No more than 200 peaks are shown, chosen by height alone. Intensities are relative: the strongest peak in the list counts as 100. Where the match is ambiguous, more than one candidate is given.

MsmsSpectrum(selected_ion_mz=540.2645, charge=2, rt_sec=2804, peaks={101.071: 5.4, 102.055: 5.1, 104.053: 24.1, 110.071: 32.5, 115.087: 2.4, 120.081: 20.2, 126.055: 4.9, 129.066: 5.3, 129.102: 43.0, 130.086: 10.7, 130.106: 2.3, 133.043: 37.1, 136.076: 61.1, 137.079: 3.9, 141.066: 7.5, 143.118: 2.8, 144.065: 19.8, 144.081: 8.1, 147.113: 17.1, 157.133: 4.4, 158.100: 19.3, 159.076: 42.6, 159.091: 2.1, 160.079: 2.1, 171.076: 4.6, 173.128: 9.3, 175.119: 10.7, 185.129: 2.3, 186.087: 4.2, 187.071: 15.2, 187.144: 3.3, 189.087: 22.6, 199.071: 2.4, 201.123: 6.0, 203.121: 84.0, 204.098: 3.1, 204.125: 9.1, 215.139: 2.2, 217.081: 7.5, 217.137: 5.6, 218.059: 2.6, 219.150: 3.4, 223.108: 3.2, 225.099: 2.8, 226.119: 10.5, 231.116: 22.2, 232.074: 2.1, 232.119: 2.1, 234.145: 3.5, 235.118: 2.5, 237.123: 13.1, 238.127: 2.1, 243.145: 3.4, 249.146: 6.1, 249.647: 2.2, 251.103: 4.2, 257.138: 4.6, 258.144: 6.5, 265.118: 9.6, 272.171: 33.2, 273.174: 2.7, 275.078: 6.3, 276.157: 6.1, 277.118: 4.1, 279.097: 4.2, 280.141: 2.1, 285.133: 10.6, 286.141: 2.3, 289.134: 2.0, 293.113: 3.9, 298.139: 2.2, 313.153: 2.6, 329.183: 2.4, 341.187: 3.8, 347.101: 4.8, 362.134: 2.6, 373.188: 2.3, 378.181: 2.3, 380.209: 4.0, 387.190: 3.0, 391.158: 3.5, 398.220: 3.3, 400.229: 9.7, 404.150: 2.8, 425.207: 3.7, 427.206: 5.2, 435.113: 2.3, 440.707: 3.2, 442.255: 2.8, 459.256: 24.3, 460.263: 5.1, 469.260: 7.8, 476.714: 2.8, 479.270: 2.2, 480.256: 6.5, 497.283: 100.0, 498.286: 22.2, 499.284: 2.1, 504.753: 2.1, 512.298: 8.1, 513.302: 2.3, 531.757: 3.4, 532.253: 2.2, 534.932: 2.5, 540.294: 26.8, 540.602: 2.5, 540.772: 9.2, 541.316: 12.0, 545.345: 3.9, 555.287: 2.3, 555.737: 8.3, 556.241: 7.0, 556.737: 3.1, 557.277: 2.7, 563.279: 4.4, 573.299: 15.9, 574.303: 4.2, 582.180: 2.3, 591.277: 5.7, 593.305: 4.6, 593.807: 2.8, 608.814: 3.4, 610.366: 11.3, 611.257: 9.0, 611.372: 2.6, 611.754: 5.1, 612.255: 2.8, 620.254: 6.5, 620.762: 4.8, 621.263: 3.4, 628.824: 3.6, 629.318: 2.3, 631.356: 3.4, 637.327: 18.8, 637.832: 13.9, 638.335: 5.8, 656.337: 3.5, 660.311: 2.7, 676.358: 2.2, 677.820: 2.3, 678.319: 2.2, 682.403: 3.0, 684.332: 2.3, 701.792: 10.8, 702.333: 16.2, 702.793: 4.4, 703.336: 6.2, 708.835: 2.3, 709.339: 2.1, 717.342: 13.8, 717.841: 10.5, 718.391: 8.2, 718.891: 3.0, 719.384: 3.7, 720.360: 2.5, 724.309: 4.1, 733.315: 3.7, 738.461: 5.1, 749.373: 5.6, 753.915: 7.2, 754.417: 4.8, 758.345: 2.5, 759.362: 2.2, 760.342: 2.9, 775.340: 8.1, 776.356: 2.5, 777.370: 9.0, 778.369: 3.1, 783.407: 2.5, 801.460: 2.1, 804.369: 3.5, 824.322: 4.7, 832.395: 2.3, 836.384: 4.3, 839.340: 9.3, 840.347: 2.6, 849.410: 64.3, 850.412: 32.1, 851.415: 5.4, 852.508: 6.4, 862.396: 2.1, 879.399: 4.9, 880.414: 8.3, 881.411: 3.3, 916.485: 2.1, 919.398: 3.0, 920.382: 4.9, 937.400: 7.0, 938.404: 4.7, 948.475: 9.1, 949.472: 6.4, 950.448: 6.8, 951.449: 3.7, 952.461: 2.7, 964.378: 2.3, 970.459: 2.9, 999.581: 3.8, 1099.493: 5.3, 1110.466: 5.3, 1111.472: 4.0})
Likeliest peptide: MVFENPQSK
Assignment confidence: 99%
PTMs: none; Molecular formula: C47H74N12O15S; Calculated monoisotopic mass: 1078.5117 Da; Intensity explained: 26%; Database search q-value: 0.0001; Observed mass: 1078.514 Da
Peak labels:
101.071  imm. Q
102.055  imm. E
104.053  imm. M
120.081  imm. F
129.102  y1-H2O
130.086  y1-NH3
130.106  y1-H2O iso1
147.113  y1
203.121  a2
204.125  a2 iso1
231.116  b2
232.119  b2 iso1
234.145  y2
313.153  internal PQS
378.181  b3
425.207  y7²⁺
459.256  y4
460.263  y4 iso1
555.287  y5-H2O
573.299  y5
574.303  y5 iso1
684.332  y6-H2O
849.410  y7
850.412  y7 iso1
851.415  y7 iso2
948.475  y8
949.472  y8 iso1
Probably co-isolated: DAC[Carbamidomethyl]GGC[Carbamidomethyl]FNKIPPQR, 3+, precursor 540.58. Ions: y1 175.119, b2 187.071, b3 347.101, y3 400.229, y4 497.283, y5 610.366, y6 738.461, y7 852.508

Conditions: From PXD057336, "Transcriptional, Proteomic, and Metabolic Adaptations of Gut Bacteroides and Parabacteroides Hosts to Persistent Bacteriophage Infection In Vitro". The protease here was trypsin. Fragment spectra were generated by HCD and measured on Orbitrap Exploris 480.